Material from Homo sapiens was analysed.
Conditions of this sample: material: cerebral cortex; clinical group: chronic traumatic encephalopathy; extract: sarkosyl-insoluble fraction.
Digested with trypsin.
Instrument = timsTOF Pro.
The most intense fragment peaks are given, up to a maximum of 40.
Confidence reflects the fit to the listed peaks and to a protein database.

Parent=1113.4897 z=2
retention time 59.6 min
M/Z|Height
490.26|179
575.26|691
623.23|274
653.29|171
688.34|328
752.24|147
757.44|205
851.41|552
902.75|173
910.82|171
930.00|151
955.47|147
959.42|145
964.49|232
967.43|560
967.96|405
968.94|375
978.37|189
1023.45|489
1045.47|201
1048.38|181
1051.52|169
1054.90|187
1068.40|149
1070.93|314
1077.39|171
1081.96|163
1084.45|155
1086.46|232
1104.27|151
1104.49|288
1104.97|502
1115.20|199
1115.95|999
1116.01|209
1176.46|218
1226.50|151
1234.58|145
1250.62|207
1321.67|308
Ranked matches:
1) YEGSGED(-h2o)GGAAAQSLYIANHAY [very low, 30%]
2) anything else [medium, 70%]
Identified fragments:
| m/z | ion |
|---|---|
| 575.26 | y5 |
| 688.34 | y6 |
| 851.41 | y7 |
| 964.49 | y8 |
| 1051.52 | y9 |
| 1250.62 | y11 |
| 1321.67 | y12 |
| 967.43 | y20^2 |
| 623.23 | b6 |
| 1023.45 | y21-NH3^2 |
| 1104.49 | p-H2O^2 |
| 1104.97 | p-NH3^2 |